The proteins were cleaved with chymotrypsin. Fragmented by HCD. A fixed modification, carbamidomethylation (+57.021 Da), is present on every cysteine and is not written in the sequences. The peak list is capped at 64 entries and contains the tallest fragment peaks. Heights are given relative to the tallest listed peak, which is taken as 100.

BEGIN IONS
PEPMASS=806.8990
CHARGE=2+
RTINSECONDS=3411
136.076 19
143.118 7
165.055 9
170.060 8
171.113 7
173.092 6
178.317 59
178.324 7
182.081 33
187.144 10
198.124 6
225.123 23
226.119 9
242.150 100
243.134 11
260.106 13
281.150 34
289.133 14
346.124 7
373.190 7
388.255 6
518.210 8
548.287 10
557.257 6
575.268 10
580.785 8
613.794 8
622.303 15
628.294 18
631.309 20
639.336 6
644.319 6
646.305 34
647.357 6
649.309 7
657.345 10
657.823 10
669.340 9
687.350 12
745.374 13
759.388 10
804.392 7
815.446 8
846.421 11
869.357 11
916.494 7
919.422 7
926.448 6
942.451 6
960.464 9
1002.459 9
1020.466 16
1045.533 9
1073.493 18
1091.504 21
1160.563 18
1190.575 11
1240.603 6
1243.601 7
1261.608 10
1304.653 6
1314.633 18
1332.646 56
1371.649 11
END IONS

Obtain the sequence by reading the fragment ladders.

Precursor neutral mass is 1611.783 Da (m/z 806.8990, charge state 2+).

The y ladder begins at 19.018 (water plus a proton) and is read from the C-terminus:
y1 182.081: +163.063 = Y
y2 281.150: +99.069 = V
y ion 926.448: +645.298 = an open gap
y ion 1240.603: +314.155 = a gap consistent with K + W, or Q + W
y ion 1371.649: +131.046 = M
The last y ion falls 241.14 short of MH+, which corresponds to a gap consistent with L/I + Q

Reading the b ions from the N-terminus, with a proton (1.007) as the start:
b2 242.150: +241.143 = a gap consistent with L/I + Q
b3 373.190: +131.040 = M
b ion 687.350: +314.160 = a gap consistent with K + W
b ion 815.446: +128.096 = K
b ion 916.494: +101.048 = T
b ion 1045.533: +129.039 = E
b ion 1160.563: +115.030 = D
b ion 1261.608: +101.045 = T
b ion 1332.646: +71.038 = A
Subtract the last b ion from the whole peptide (MH+, less water): 262.13 = a gap consistent with V + Y

Putting the steps together: <gap 241.143>M<gap 314.160>KTEDTAVY. This is not a full sequence.

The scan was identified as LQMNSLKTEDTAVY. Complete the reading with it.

- LQ: calculated 241.143, observed 241.143
- NSL: calculated 314.159, observed 314.160
Whole peptide: calculated 1611.781 Da, measured 1611.783.

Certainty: very high
Peak labels: 242.150 b2 | 1332.646 b12 | 281.150 y2 | 182.081 y1 | 225.123 b2-NH3 | 631.309 b11++ | 136.076 immonium Y | 1160.563 b10 | 1314.633 b12-H2O | 622.303 b11-H2O++ | 260.106 int(QM) | 687.350 b6 | 1371.649 y12 | 1261.608 b11 | 657.823 b12-H2O++ | 1045.533 b9 | 669.340 b6-H2O | 815.446 b7 | 580.785 b10++ | 171.113 int(AV) | 916.494 b8 | 1243.601 b11-H2O | 143.118 int(AV-CO) | 373.190 b3 | 346.124 int(TED) | 926.448 y8 | 1304.653 a12 | 1240.603 y11 | 173.092 int(TA)